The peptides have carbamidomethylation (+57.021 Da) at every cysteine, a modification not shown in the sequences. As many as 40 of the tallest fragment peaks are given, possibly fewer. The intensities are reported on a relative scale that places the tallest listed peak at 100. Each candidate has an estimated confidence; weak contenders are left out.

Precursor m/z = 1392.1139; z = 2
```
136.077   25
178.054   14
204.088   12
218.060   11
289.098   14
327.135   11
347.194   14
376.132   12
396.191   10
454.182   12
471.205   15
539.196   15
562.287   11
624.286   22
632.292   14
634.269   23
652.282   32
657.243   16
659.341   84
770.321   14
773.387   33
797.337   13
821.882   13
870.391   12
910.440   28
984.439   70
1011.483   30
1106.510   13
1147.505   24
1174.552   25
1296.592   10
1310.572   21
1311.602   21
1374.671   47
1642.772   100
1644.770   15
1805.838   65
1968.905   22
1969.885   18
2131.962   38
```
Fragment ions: 347.194 [y3] | 562.287 [y5] | 659.341 [y6] | 773.387 [y7] | 910.440 [y8] | 1011.483 [y9] | 1174.552 [y10] | 1311.602 [y11] | 1642.772 [y14] | 821.882 [y14^2] | 1805.838 [y15] | 1968.905 [y16] | 2131.962 [y17] | 1310.572 [y22^2] | 539.196 [b5] | 652.282 [b6] | 634.269 [b6-18] | 797.337 [b7-18] | 624.286 [a6] | 218.060 [internal GC] | 289.098 [internal AGC] | 327.135 [internal YY] | 376.132 [internal SAGC] | 136.077 [immonium Y]
Rank 1: YSAGCIYYYPSFHYTHNPSQAEK (prob. 99%)
Precursor mass error: +0.4 ppm
Bond coverage: 14 of 22
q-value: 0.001
From protein: Protein transport protein Sec24B (SEC24B, O95487)
Organism: Homo sapiens
Order taken from the database: S2-C5, P10-F12, S19-Q20, A21-K23

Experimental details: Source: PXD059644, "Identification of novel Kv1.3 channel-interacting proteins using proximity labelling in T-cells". Material from Homo sapiens was analysed. Recorded for this sample: strain: Jurkat clone E6-1; material: cells; medium: RPMI-1640 with 10% FBS. Proteolysis was carried out with trypsin. Measured on Q Exactive. The peak lists were processed by MaxQuant, which moves fragments of known charge to their 1+ m/z.